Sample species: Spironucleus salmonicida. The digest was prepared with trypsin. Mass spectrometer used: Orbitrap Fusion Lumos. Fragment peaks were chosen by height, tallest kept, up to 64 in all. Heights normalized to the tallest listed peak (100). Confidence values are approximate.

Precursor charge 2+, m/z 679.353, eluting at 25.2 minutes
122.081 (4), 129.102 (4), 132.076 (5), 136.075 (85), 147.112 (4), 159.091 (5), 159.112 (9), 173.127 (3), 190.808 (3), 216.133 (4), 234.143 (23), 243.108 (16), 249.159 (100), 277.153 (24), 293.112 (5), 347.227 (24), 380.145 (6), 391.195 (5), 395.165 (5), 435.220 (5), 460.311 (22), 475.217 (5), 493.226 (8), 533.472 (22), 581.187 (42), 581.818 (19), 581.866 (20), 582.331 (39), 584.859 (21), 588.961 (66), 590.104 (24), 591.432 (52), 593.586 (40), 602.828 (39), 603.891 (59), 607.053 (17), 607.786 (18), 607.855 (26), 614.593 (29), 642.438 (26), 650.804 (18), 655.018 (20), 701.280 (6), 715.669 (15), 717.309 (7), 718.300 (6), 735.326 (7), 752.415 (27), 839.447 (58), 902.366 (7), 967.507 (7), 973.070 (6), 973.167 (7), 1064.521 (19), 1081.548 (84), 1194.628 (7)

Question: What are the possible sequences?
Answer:
1. YLNQSYEILSK, 99%

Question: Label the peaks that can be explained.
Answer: 129.102 = y1-H2O; 136.075 = immonium Y; 147.112 = y1; 216.133 = y2-H2O; 234.143 = y2; 249.159 = a2; 277.153 = b2; 347.227 = y3; 380.145 = int(SYE); 391.195 = b3; 460.311 = y4; 493.226 = int(SYEI); 752.415 = y6; 839.447 = y7; 967.507 = y8; 1064.521 = y9-NH3; 1081.548 = y9; 1194.628 = y10

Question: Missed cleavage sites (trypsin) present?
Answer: No missed cleavages.

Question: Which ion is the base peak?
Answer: Identity of m/z 249.159: a2 - the first 2 residues (YL), charge 1+, minus CO.

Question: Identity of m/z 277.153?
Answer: The peak at m/z 277.153 comes from b2, that is, the first 2 residues (YL), charge 1+.

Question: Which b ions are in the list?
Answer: b2 and b3.